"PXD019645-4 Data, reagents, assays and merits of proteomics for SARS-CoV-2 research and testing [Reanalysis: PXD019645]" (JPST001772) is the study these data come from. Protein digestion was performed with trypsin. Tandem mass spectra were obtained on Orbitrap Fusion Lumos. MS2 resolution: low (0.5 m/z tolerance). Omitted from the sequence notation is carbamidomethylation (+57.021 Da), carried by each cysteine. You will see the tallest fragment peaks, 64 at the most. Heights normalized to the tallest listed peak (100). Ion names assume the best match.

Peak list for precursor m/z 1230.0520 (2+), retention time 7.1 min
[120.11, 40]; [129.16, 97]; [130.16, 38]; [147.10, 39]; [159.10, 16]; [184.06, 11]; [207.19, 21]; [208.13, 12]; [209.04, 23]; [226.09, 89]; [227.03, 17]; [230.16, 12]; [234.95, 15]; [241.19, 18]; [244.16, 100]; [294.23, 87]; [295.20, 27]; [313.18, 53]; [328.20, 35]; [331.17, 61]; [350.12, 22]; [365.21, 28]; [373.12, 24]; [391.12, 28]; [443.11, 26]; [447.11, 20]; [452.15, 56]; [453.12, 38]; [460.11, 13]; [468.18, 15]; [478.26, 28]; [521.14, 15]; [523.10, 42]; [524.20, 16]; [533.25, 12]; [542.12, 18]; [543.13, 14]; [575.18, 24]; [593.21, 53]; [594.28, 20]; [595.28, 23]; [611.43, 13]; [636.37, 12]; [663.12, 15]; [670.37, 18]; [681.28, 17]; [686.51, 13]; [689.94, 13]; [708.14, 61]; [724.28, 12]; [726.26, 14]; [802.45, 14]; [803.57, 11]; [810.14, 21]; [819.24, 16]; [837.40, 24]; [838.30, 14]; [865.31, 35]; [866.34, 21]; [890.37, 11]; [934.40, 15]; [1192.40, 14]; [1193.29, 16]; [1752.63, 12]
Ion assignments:
120.11 → imm F
129.16 → y(1)-18
147.10 → y(1)
226.09 → b(2)-18
244.16 → b(2)
294.23 → y(2)
313.18 → b(3)-18
331.17 → b(3)
365.21 → y(3)
452.15 → y(4)
460.11 → b(4)-18
478.26 → b(4)
523.10 → y(5)
524.20 → y(5) isotope
575.18 → b(5)-18
593.21 → b(5)
594.28 → y(6)
681.28 → y(7)
708.14 → b(6)
819.24 → b(7)-18
837.40 → b(7)
838.30 → b(7) isotope
865.31 → y(9)
866.34 → y(9) isotope
934.40 → y(18)^2
Candidate sequences:
1. DKSFDDEESVDGNRPSSAASAFK 0.99
Theoretical neutral mass: 2458.0884 Da; Explained intensity: 60%; Backbone bonds with an ion: 14 of 22; Observed mass: 2458.089 Da; Order not fixed by the main ion series: D1-K2, E8-R14, P15-S16